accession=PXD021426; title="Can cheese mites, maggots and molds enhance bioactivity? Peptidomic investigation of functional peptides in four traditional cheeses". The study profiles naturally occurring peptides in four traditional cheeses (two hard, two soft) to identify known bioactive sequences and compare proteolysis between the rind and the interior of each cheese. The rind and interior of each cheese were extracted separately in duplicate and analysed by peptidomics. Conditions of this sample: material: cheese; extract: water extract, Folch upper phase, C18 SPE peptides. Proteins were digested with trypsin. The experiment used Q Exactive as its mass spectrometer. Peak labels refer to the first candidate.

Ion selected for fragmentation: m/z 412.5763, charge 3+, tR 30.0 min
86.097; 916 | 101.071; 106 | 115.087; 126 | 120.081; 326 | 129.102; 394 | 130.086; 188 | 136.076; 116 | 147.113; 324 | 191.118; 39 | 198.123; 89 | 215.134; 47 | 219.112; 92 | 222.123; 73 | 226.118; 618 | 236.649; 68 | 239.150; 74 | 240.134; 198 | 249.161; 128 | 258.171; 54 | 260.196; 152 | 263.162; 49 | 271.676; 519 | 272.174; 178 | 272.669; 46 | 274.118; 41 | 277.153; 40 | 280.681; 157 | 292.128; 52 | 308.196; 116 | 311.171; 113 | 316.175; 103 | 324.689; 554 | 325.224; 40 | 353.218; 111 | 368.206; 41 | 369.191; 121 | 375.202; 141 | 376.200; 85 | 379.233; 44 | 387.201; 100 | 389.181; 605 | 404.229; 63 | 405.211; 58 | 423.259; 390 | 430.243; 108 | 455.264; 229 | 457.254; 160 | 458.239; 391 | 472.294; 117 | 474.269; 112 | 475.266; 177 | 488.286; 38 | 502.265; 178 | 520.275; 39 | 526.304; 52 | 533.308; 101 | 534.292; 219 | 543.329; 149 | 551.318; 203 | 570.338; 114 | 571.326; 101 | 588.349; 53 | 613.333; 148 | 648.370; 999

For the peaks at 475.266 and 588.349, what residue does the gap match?
The distance between the peaks is 113.083, which fits the residue mass of leucine or isoleucine (L/I), 113.084.

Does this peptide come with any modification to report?
The answer is no.

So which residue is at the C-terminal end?
Lysine, i.e. K.

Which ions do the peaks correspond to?
648.370 = y5, 86.097 = L/I immonium, 226.118 = internal-PQ, 389.181 = internal-PQY, 324.689 = y5^2, 129.102 = y1-H2O, 458.239 = b4-NH3, 423.259 = y3, 120.081 = b2-H2O^2, 147.113 = y1, 534.292 = y4-NH3, 551.318 = y4, 240.134 = b2-NH3, 130.086 = y1-NH3, 502.265 = internal-LPQY, 475.266 = b4, 457.254 = b4-H2O, 260.196 = y2, 249.161 = internal-YL-CO, 136.076 = Y immonium, 570.338 = b5-H2O, 101.071 = a1, 316.175 = y5-NH3^2, 533.308 = y4-H2O, 571.326 = b5-NH3, 387.201 = b3-NH3, 219.112 = internal-FA, 198.123 = internal-PQ-CO, 239.150 = b2-H2O, 404.229 = b3, 405.211 = internal-QYL, 588.349 = b5, 292.128 = internal-QY, 277.153 = internal-YL, 191.118 = internal-FA-CO

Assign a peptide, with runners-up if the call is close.
QKFALPQYLK - almost certain, 99%

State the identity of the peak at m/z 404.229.
The ion b3 gives the peak at m/z 404.229; it corresponds to the first 3 residues (QKF), charge 1+.

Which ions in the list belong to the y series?
y1, y2, y3, y4 and y5.

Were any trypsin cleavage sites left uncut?
After K2; 1 in total.

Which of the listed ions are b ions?
b3, b4 and b5.